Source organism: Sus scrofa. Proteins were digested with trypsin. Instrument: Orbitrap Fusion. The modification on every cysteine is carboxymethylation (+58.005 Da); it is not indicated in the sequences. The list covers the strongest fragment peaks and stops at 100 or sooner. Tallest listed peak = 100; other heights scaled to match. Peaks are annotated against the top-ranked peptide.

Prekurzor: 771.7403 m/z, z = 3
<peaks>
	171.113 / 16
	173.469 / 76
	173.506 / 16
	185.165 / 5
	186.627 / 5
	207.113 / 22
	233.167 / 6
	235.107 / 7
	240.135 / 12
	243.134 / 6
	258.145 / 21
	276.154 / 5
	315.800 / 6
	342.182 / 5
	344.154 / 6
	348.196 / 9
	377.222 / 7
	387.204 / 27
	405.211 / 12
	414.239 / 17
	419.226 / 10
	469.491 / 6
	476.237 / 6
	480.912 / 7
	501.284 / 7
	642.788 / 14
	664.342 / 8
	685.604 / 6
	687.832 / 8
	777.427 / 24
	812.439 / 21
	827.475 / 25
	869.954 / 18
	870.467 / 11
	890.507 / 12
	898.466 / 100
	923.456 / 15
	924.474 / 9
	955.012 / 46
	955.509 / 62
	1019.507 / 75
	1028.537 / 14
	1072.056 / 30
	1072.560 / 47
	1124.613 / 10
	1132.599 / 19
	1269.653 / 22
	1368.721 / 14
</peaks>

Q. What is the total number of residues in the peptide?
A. Residue count: 22.

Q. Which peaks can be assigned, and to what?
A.
171.113  b(2)
207.113  SF-CO internal
235.107  SF internal
240.135  b(3)-H2O
258.145  b(3)
276.154  y(2)
387.204  b(4)-H2O
405.211  b(4)
476.237  y(4)
812.439  y(15)^2
869.954  y(16)^2
898.466  y(17)^2
955.012  y(18)^2
955.509  y(18)^2+i
1019.507  y(9)
1028.537  y(19)^2
1072.056  y(20)^2
1072.560  y(20)^2+i
1132.599  y(10)
1269.653  y(11)
1368.721  y(12)

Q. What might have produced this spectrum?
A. AVSFIGN(+0.98)GVVVHLPGLFEEAEK - confident

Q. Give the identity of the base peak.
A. Assignment for m/z 898.466: y(17)^2, i.e. the last 17 residues (GNGVVVHLPGLFEEAEK), charge 2+.